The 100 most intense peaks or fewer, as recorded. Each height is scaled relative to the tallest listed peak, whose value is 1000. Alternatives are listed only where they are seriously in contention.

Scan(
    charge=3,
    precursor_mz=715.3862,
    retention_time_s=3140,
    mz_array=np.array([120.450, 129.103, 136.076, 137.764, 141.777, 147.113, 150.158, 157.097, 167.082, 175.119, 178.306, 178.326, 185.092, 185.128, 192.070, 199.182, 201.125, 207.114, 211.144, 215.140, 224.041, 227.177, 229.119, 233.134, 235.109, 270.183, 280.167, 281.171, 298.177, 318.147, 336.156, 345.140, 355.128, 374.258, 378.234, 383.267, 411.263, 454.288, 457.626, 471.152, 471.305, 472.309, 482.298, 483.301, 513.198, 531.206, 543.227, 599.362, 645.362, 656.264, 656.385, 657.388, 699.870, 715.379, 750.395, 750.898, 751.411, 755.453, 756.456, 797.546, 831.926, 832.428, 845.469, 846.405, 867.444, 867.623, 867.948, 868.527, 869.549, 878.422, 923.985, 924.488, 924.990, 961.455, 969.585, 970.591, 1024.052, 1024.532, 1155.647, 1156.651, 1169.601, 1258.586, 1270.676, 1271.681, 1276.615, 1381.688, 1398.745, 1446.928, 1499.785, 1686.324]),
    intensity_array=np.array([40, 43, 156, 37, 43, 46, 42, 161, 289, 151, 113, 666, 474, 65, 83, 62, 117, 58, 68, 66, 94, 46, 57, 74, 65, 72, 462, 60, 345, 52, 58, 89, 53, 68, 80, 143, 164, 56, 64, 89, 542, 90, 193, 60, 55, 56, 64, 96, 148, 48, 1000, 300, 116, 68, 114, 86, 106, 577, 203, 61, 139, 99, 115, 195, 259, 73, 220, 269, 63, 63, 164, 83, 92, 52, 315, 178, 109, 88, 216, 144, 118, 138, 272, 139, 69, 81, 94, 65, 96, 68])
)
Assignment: PSIIAYTQDGETLVGQPAKR - very strong
Modifications: none
Formula: C94H154N26O31
Calculated mass: 2143.1273 Da
Explained intensity: 74%
Bonds covered: 16 of 19
Order not fixed by the main ion series: G10-E11, P17-K19
Ion assignments: 136.076: immonium Y, 157.097: a2, 167.082: b2-18, 175.119: y1, 185.092: b2, 185.128: int(IA), 199.182: int(II-28), 201.125: int(SI), 207.114: int(AY-28), 215.140: int(TL), 227.177: int(II), 235.109: int(AY), 270.183: a3, 280.167: b3-18, 281.171: b3-18 M+1, 298.177: b3, 318.147: int(AYT-18), 336.156: int(AYT), 345.140: int(TQD), 378.234: y7^2, 383.267: a4, 411.263: b4, 471.305: y4, 472.309: y4 M+1, 482.298: b5, 483.301: b5 M+1, 599.362: y5, 645.362: b6, 656.385: y6, 657.388: y6 M+1, 699.870: y13^2, 715.379: precursor^3, 750.395: y14^2, 750.898: y14^2 M+1, 755.453: y7, 756.456: y7 M+1, 831.926: y15^2, 832.428: y15^2 M+1, 867.444: y16^2, 867.948: y16^2 M+1, 923.985: y17^2, 924.488: y17^2 M+1, 924.990: y17^2 M+2, 969.585: y9, 970.591: y9 M+1, 1024.052: y19^2, 1155.647: y11, 1156.651: y11 M+1, 1258.586: b12-18, 1270.676: y12, 1271.681: y12 M+1, 1276.615: b12, 1398.745: y13, 1499.785: y14

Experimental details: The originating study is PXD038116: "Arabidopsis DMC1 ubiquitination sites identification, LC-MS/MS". Conditions of this sample: organism: Arabidopsis thaliana; material: recombinant DMC1 protein purified from Escherichia coli; treatment: in vitro ubiquitination assay. Protease: trypsin. Acquisition was done on Orbitrap Fusion Lumos.